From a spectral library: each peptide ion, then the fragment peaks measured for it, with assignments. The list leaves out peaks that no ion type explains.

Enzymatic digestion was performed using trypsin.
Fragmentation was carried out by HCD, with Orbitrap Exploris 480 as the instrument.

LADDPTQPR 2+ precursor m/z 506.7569
157.132 <42> a2, 171.112 <5> internal-PT-CO
175.118 <8> y1, 185.127 <30> b2
198.122 <7> internal-QP-CO, 199.107 <5> internal-PT
226.117 <18> internal-QP, 272.168 <6> y2
299.668 <5> y5++, 300.155 <10> b3
400.229 <6> y3, 415.179 <9> b4
483.263 <10> y4-H2O, 501.275 <7> y4
598.326 <100> y5, 713.352 <14> y6
828.374 <46> y7, 899.414 <30> y8
Certainty: 0.99

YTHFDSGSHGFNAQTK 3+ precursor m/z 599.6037
120.080 <9> imm(F), 129.101 <35> y1-H2O
130.085 <22> y1-NH3, 136.075 <58> imm(Y)
147.112 <40> y1, 195.087 <9> internal-HG
211.118 <6> internal-TH-CO, 230.111 <4> internal-QT
230.149 <7> y2-H2O, 237.122 <41> a2
239.111 <20> internal-TH, 248.159 <37> y2
257.138 <10> internal-HF-CO, 265.116 <13> b2
285.134 <17> internal-HF, 358.207 <5> y3-H2O
384.164 <17> b3-H2O, 390.174 <6> internal-GFNA
400.161 <9> internal-HFD, 402.175 <29> b3
447.254 <10> y4, 451.727 <25> y8++
495.242 <6> y9++, 507.705 <7> b9-H2O++
511.563 <100> y14+++, 516.713 <8> b9++
545.247 <39> y15+++, 549.249 <9> b4
558.269 <5> y11-H2O++, 558.756 <6> y11-NH3++
561.296 <12> y5, 567.269 <36> y11++
593.925 <10> precursor-NH3+++, 615.770 <8> y12-H2O++
616.272 <11> y12-NH3++, 624.781 <20> y12++
664.267 <11> b5, 675.777 <16> b12++
689.300 <13> y13-H2O++, 698.313 <90> y13++
702.283 <7> b13-H2O++, 708.362 <17> y6
711.294 <15> b13++, 748.357 <6> y7-NH3
757.845 <7> y14-H2O++, 758.340 <11> y14-NH3++
765.382 <74> y7, 766.841 <43> y14++
775.332 <7> b14++, 817.373 <9> y15++
817.870 <13> y15++ 13C, 877.334 <7> b8-H2O
878.339 <7> b8-H2O 13C, 895.363 <14> b8
902.447 <10> y8, 1248.557 <9> y12
Certainty: 0.99